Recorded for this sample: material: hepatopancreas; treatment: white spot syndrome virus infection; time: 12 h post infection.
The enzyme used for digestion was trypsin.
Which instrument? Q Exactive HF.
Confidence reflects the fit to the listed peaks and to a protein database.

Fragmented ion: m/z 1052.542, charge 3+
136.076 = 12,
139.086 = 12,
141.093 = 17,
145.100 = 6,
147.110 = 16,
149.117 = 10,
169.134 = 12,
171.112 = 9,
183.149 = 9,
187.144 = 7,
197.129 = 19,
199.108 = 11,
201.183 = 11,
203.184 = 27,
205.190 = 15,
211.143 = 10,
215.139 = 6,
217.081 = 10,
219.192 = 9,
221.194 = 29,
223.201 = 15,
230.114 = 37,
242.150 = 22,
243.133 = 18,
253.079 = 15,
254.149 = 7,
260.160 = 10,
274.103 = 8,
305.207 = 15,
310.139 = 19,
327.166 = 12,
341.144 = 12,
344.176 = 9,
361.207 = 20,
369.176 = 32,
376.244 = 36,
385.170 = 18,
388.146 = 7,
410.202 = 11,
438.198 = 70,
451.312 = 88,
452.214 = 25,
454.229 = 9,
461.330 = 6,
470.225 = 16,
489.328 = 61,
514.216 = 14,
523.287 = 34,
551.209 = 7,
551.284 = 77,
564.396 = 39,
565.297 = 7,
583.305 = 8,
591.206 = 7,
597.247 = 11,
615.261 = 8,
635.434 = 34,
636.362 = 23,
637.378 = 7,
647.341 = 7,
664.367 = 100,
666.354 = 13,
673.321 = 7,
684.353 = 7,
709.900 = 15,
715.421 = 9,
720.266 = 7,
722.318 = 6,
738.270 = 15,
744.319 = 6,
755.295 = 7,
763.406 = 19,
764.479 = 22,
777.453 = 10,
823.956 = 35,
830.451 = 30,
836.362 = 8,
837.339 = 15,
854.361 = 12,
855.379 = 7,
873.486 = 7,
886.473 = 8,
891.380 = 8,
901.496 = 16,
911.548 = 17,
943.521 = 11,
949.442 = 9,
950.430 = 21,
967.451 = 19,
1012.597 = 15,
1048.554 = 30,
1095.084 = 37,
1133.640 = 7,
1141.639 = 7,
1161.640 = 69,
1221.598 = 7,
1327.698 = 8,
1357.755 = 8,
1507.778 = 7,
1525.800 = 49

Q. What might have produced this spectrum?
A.
1) DTGNYGFVLPPDQIIPTGEETFEALK[iTRAQ8plex], 0.99

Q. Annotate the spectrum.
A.
int PPDQII	664.367
y1	451.312
int PPDQI	551.284
int PPDQ	438.198
y11	1525.800
y2	564.396
y17^2	1095.084
y3	635.434
y4	764.479
b9-17	950.430
int PPD	310.139
b9	967.451
y11^2	763.406
int PTGE	385.170
y5	911.548
y6	1012.597
b7-17	738.270
b8-17	837.339
int PTGEE	514.216
int PDQ	341.144
Y immonium	136.076
b8	854.361
b2	217.081
int PDQI	454.229
b9-18	949.442
b8-18	836.362
b3	274.103
int PTGEET	615.261
y9	1327.698
b7	755.295
y7	1141.639
b5	551.209
b4	388.146
b6-17	591.206
y11-18	1507.778

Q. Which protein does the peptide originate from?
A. Carboxypeptidase B (C7M84_024973, A0A3R7SYN4), residues 191 to 216.

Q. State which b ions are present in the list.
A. b2, b3, b4, b5, b7, b8 and b9.